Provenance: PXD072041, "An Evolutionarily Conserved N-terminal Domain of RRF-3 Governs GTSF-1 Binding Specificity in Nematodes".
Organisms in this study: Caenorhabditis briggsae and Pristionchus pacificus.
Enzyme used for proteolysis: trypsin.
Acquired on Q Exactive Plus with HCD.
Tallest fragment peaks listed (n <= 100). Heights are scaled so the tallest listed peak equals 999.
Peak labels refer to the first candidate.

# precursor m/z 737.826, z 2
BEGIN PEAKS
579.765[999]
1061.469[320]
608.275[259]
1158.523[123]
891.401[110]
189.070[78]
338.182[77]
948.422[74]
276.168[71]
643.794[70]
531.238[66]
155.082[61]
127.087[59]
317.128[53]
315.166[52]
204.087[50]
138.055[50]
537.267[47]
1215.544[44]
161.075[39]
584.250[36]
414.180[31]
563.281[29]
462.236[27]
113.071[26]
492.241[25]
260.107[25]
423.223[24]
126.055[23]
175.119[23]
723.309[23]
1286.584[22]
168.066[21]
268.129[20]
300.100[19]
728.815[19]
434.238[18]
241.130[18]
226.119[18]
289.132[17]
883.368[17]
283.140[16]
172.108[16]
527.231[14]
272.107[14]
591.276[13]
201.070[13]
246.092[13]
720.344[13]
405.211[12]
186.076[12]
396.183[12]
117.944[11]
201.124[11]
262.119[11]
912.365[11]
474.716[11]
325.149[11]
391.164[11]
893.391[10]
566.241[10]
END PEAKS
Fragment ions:
  127.087 internal-GP-CO
  155.082 internal-GP
  161.075 a2
  175.119 y1
  189.070 b2
  226.119 internal-AGP
  260.107 b3
  268.129 internal-GPP[Oxidation]
  276.168 y2
  289.132 a4
  317.128 b4
  325.149 internal-GPP[Oxidation]G
  405.211 y3
  414.180 b5
  474.716 y9^2+
  492.241 y4
  527.231 b6
  531.238 y10^2+
  563.281 y5
  566.241 b7-H2O
  579.765 y11^2+
  584.250 b7
  608.275 y12^2+
  643.794 y13^2+
  723.309 y6
  728.815 prec-H2O^2+
  891.401 y8
  912.365 b10
  948.422 y9
  1061.469 y10
  1158.523 y11
  1215.544 y12
  1286.584 y13
Candidate peptides:
- GMAGPP[Oxidation]GPAC[Carbamidomethyl]ASETR (confidence 99%)
Modifications: oxidation on P6 and carbamidomethylation on C10; Elemental formula: C58H95N19O22S2; Calculated monoisotopic mass: 1473.6340 Da; Backbone bonds with an ion: 12 of 14; Protein: Let-2 (WBGene00107315, A0A2A6C679); Order taken from the database: G1-M2, P8-A9